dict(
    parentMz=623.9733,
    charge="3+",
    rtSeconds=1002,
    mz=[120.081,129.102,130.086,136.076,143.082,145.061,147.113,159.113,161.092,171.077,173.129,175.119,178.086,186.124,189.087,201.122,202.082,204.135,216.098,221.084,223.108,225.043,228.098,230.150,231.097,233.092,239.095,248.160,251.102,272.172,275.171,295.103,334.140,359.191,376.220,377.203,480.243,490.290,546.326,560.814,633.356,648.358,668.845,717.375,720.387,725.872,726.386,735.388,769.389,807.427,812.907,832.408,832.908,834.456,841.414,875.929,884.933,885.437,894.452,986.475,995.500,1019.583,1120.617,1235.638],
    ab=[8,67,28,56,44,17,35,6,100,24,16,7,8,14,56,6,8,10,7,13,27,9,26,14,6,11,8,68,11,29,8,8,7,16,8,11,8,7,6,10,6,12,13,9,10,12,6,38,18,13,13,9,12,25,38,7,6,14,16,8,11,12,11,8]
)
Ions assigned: 147.113 (y_1 +K), 248.160 (y_2 +T), 377.203 (y_3 +E), 490.290 (y_4 +L), 648.358 (y_6 +GT), 735.388 (y_7 +S), 834.456 (y_8 +V), 1120.617 (y_11 +TGK), 560.814 (y_11²⁺), 1235.638 (y_12 +D), 668.845 (y_13²⁺ +T), 725.872 (y_14²⁺ +N), 769.389 (y_15²⁺ +S), 812.907 (y_16²⁺ +S), 841.414 (y_17²⁺ +G), 884.933 (y_18²⁺ +S), 189.087 (b_2 +TS), 129.102 (y_1-H2O), 130.086 (y_1-NH3), 230.150 (y_2-H2O), 359.191 (y_3-H2O), 717.375 (y_7-H2O), 832.408 (y_17-H2O²⁺), 832.908 (y_17-NH3²⁺), 875.929 (y_18-H2O²⁺), 171.077 (b_2-H2O), 228.098 (b_3-H2O), 161.092 (a_2), 145.061 (int. SG), 186.124 (int. GK), 202.082 (int. SN), 216.098 (int. NT), 231.097 (int. ET)
Suggested sequence: TSGSSNTDTGKVSGTLETK (0.99)
Modified residues: none | Precursor error: +0.9 ppm | Intensity explained: 65% | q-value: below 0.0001 | Taxon: Mus musculus | Specificity: one end was not made by the enzyme | Stretches of unproven order: T9-K11, G14-T15

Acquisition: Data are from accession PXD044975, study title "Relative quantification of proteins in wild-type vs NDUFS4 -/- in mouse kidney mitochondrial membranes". Species sampled: Mus musculus. The sample: material: kidney mitochondrial membranes; genotype: wild type; health: healthy; time: age 4-5 weeks. The proteins were cleaved with trypsin. Instrument = Q Exactive HF; fragmentation = HCD.